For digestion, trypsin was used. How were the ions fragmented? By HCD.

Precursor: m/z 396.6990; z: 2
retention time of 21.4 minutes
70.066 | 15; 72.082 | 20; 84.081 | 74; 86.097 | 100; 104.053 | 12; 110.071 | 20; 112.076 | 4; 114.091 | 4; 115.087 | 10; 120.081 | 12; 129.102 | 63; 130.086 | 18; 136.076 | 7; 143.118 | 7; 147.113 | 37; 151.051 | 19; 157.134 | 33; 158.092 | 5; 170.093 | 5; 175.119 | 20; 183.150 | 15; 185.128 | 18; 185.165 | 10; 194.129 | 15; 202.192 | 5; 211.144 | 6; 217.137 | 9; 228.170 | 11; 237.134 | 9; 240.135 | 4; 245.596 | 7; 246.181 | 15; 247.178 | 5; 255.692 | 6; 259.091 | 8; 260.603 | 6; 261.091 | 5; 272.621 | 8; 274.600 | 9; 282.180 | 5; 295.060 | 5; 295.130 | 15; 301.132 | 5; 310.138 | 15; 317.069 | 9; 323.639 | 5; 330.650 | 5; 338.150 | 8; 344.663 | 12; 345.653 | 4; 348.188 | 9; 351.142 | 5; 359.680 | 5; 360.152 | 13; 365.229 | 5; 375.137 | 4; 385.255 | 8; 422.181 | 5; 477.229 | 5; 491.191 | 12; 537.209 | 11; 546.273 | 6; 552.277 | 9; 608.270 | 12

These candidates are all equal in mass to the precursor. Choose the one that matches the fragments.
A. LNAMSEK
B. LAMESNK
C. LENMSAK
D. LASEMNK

The answer is B. Matched b and y fragment ions: 1 for A, 5 for B, 1 for C and 3 for D.

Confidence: high
Fragment assignments:
147.113: y(1)
348.188: y(3)
477.229: y(4)
608.270: y(5)
185.128: b(2)
129.102: y(1)-H2O
130.086: y(1)-NH3
157.134: a(2)
84.081: Imm-K-NH3
86.097: Imm-L/I
104.053: Imm-M